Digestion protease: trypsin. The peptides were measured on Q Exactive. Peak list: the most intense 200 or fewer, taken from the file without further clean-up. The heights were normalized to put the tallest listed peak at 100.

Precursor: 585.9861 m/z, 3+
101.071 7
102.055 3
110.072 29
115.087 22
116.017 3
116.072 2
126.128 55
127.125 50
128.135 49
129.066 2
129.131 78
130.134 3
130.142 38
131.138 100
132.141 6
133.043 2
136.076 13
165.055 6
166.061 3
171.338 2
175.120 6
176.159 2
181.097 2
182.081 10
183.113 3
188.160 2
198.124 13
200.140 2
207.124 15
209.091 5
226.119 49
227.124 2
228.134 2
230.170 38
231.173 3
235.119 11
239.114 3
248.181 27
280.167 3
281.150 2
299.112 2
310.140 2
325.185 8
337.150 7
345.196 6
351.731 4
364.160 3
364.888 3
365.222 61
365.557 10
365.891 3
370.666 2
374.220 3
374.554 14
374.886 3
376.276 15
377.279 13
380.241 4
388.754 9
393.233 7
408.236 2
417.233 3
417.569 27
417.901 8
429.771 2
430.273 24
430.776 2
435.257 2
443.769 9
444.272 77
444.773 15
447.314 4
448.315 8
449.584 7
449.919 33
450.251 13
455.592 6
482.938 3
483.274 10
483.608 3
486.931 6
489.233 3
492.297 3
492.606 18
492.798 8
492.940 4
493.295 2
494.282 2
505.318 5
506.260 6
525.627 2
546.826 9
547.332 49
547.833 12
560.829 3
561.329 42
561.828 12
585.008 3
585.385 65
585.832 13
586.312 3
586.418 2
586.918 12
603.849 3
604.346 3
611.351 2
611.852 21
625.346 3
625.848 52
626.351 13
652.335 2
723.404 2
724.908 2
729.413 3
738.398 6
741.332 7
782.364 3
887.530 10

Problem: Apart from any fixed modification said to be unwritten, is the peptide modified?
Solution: Yes: a TMT 6/10/11-plex tag on the N-terminus and a TMT 6/10/11-plex tag on K2.

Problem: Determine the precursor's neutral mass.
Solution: The value is 1754.936 Da, the product of (m/z − 1.00728) and 3.

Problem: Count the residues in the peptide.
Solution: It has 11 residues.

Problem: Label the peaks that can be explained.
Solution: 182.081 y1 +Y, 281.150 y2 +V, 506.260 y4 +PQ, 345.196 b1 +[TMT6plex]-D, 351.731 b2 2+ +K[TMT6plex], 380.241 b3 2+ +G, 887.530 b4 +Q, 444.272 b4 2+, 492.798 b5 2+ +P, 561.329 b6 2+ +H, 625.848 b7 2+ +E, 738.398 b9 2+ +PQ, 489.233 y4-NH3, 325.185 PQV internal, 364.160 PHE internal, 101.071 imm Q, 102.055 imm E, 110.072 imm H, 136.076 imm Y, 230.170 whole tag, 126.128 reporter, 127.125 reporter, 128.135 reporter, 129.131 reporter, 130.134 reporter, 130.142 reporter, 131.138 reporter, 132.141 reporter isotope, 231.173 whole tag isotope, 444.773 b4 2+ isotope, 493.295 b5 2+ isotope, 561.828 b6 2+ isotope, 626.351 b7 2+ isotope

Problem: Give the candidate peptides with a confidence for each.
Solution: [TMT6plex]-DK[TMT6plex]GQPHEPQVY
Confidence: 99%
Alternatives: none